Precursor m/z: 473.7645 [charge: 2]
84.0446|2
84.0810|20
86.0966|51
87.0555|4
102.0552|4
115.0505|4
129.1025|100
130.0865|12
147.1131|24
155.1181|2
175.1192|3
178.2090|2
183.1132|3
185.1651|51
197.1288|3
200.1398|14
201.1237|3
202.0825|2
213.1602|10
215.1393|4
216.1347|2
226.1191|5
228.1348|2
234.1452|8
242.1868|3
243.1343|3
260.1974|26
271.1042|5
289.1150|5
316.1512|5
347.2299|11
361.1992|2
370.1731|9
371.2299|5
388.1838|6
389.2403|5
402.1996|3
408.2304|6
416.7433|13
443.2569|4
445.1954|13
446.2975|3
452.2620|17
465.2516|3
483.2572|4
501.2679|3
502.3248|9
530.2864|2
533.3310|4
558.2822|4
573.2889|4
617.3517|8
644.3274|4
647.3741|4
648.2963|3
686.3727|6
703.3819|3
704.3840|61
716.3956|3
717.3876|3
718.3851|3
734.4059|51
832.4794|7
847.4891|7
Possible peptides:
1. KNSEN(deam)ILK (highly likely, 90%)
2. NKSEN(deam)ILK (less likely, 10%)
Modified residues: deamidation on N5
Elemental formula: C40H71N11O15
Intensity explained: 51%
Assigned peaks for the first candidate: 147.11 (y1), 260.20 (y2), 617.35 (y5), 704.38 (y6), 129.10 (y1-18), 130.09 (y1-17), 242.19 (y2-18), 686.37 (y6-18), 226.12 (b2-17), 465.25 (parent-17^2+), 445.20 (internal SEN(deam)I), 84.04 (E-18 immonium), 84.08 (K-17 immonium), 86.10 (L/I immonium), 87.06 (N immonium), 102.06 (E immonium)

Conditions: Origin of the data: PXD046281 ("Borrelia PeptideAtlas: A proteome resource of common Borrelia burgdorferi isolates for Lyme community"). The sample analysed here came from Borreliella burgdorferi. Recorded for this sample: run type: fraction series; strain: B31-5A4; extract: total proteome, high pH reversed-phase fractionation; fraction: fraction 6.